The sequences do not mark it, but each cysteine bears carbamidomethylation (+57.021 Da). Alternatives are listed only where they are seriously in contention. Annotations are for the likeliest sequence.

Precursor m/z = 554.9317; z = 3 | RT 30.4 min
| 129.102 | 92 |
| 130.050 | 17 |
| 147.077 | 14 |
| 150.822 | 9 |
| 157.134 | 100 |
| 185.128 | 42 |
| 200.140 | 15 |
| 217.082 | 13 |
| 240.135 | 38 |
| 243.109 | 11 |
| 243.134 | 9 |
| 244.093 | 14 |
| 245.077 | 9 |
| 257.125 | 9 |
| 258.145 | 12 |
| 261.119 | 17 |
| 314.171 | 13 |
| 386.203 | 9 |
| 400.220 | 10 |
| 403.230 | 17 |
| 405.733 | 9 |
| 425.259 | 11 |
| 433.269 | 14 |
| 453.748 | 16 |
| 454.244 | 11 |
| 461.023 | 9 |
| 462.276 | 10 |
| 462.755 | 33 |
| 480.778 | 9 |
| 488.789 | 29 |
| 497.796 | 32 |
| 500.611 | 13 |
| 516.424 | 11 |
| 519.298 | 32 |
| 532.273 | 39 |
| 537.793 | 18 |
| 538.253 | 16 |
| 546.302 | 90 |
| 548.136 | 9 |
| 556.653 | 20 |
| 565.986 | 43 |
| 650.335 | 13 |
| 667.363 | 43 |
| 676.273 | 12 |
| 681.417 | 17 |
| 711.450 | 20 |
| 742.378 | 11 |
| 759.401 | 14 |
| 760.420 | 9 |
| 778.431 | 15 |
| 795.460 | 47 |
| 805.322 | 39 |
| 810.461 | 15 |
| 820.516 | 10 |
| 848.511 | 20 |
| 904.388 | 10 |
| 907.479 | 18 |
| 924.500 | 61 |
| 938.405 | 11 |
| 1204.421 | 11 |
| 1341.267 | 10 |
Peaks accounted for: {"y1 +Q": 147.077, "y3 +KQ": 403.230, "y4 +E": 532.273, "y6 +NI": 759.401, "b2 +DE": 245.077, "b6": 676.273, "b7 +E": 805.322, "b8 +V": 904.388, "y1-NH3": 130.050, "y2-H2O": 257.125, "y3-NH3": 386.203, "y6-NH3": 742.378, "a2": 217.082}
Peptide call: DEKESSEVNIEKQQ [0.99]
Modified residues: none; Molecular formula: C67H111N19O30; Monoisotopic mass: 1661.7744 Da; Mass error: -0.7 ppm; Matched intensity: 16%; Backbone bonds with an ion: 7 of 13; Source protein: E3 ubiquitin-protein ligase RBBP6 isoform X1 (LOC113491973, A0A7E5V9P8); Location: 1224-1237; Protein's organism: Trichoplusia ni; Observed mass: 1661.773 Da

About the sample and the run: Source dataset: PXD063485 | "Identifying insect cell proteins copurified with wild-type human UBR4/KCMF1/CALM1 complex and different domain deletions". Sample species: Trichoplusia ni. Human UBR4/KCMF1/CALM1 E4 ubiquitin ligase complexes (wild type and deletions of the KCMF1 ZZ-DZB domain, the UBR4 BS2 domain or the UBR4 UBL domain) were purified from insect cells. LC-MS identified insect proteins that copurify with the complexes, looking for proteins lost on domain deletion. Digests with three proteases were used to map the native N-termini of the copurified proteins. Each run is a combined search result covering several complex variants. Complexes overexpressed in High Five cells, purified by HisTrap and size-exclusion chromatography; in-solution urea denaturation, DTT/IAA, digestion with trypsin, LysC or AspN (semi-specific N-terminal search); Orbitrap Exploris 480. The protease here was Asp-N. Fragmentation: HCD; instrument: Orbitrap Exploris 480.